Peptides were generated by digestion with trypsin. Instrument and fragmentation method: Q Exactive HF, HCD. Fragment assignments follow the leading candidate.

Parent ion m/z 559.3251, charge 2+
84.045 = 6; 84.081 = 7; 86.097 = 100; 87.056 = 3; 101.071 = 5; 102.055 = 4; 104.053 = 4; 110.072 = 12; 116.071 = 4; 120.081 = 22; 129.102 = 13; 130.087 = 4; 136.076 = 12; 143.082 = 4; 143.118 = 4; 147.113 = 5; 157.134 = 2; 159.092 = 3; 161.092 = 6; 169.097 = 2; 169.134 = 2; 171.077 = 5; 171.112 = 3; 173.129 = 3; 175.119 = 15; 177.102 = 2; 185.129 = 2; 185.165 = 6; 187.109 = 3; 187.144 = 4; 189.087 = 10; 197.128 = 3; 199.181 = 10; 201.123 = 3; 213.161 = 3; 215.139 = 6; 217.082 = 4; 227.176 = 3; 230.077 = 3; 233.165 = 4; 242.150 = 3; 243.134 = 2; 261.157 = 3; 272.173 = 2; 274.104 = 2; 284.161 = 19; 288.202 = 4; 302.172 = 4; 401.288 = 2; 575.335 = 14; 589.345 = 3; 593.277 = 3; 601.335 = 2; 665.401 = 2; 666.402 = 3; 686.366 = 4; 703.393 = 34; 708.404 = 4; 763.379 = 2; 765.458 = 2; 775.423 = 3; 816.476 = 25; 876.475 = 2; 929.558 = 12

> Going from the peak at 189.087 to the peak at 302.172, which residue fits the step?
The gap equals 113.085 and corresponds to leucine or isoleucine (L/I), which has a residue mass of 113.084.

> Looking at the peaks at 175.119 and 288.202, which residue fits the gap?
The spacing comes out at 113.083. That corresponds to leucine or isoleucine (L/I), residue mass 113.084.

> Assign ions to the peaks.
86.097 -> immonium L/I | 703.393 -> y5 | 816.476 -> y6 | 284.161 -> b3-H2O | 175.119 -> y1 | 575.335 -> y4 | 929.558 -> y7 | 199.181 -> int LI-CO | 189.087 -> b2 | 84.045 -> immonium Q-NH3 | 215.139 -> int TL | 161.092 -> a2 | 101.071 -> immonium Q | 171.077 -> b2-H2O | 302.172 -> b3 | 288.202 -> y2 | 187.144 -> int TL-CO | 686.366 -> y5-NH3 | 242.150 -> int IQ | 197.128 -> int TL-H2O | 227.176 -> int LI | 401.288 -> y3

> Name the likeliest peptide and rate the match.
- STLIQC[+71.0371]LIR [90%]

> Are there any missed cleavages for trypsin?
No missed sites.

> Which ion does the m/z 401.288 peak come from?
Ion y3 is the peak at m/z 401.288: the last 3 residues (LIR), charge 1+.

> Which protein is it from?
Ribosome biogenesis protein BMS1 homolog (BMS1, Q14692), residues 96 to 104.